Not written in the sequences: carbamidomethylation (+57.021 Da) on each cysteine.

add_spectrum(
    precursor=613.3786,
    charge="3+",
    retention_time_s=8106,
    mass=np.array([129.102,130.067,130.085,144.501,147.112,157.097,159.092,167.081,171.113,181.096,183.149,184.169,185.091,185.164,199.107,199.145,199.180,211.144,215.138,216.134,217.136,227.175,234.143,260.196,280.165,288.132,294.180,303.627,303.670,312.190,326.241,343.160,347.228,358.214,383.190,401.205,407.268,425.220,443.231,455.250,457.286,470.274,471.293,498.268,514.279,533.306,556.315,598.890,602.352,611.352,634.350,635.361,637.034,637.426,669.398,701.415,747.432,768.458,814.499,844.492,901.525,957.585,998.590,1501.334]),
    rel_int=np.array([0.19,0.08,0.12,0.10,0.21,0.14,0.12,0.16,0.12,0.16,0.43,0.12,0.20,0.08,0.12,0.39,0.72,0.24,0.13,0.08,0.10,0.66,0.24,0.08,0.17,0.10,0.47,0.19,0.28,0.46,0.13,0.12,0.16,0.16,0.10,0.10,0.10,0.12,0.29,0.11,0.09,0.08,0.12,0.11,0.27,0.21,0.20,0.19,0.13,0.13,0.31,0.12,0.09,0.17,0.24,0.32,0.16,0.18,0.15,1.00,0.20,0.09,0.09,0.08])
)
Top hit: LIVPTIMLLPLTWLSK, probability 0.99
Mods: none
Calculated monoisotopic mass: 1837.1151 Da
Precursor error: -0.6 ppm
Share of listed intensity explained: 53%
Cleavages seen: 12 of 15
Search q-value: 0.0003
Protein's organism: Homo sapiens
Residues the ladder does not order: P4-I6
Peak labels:
m/z 147.112: y1
m/z 234.143: y2
m/z 347.228: y3
m/z 533.306: y4
m/z 634.350: y5
m/z 747.432: y6
m/z 844.492: y7
m/z 957.585: y8
m/z 227.175: b2
m/z 326.241: b3
m/z 637.426: b6
m/z 768.458: b7
m/z 129.102: y1-H2O
m/z 130.085: y1-NH3
m/z 216.134: y2-H2O
m/z 199.180: a2
m/z 294.180: internal PTI-H2O
m/z 312.190: internal PTI
m/z 358.214: internal IML
m/z 443.231: internal PTIM
m/z 498.268: internal PLTW
m/z 556.315: internal PTIML
m/z 611.352: internal PLTWL
m/z 669.398: internal PTIMLL
m/z 159.092: W immonium

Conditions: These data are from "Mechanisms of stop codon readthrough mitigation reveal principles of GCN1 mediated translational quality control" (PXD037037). Species listed for the study: Caenorhabditis elegans and Homo sapiens. Proteolysis was carried out with trypsin. The instrument in this experiment was Q Exactive HF; ions were fragmented by HCD.